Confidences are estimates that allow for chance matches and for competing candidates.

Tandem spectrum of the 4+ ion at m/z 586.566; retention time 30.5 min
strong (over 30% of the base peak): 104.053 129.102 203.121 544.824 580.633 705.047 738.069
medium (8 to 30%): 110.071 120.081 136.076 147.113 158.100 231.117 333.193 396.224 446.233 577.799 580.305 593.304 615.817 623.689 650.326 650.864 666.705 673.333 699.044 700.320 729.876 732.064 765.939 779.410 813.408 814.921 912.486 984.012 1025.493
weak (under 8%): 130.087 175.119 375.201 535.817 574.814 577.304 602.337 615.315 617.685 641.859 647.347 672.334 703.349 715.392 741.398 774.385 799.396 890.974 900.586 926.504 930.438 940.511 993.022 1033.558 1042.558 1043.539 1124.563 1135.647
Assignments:
- y1, 147.11
- y2, 333.19
- y7, 900.59
- y9²⁺, 544.82
- y10²⁺, 602.34
- y11²⁺, 650.86
- y16³⁺, 623.69
- y17³⁺, 666.71
- y18³⁺, 705.05
- y19³⁺, 738.07
- b2, 231.12
- b8, 930.44
- y1-H2O, 129.10
- y1-NH3, 130.09
- y11-H2O²⁺, 641.86
- a2, 203.12
- Imm-M, 104.05
Match: MVDEVREALPDGMGIRKLWK
How sure: 0.99
Mods: none
Chemical formula: C103H171N29O29S2
Intensity explained: 49%
Measured neutral mass: 2342.235 Da
Order not fixed by the main ion series: V5-A8, G12-M13, G14-L18

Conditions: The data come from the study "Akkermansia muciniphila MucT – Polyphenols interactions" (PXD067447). Sampled organism(s): Akkermansia muciniphila ATCC BAA-835. Protease used: trypsin. Measured on Orbitrap Exploris 480 (HCD).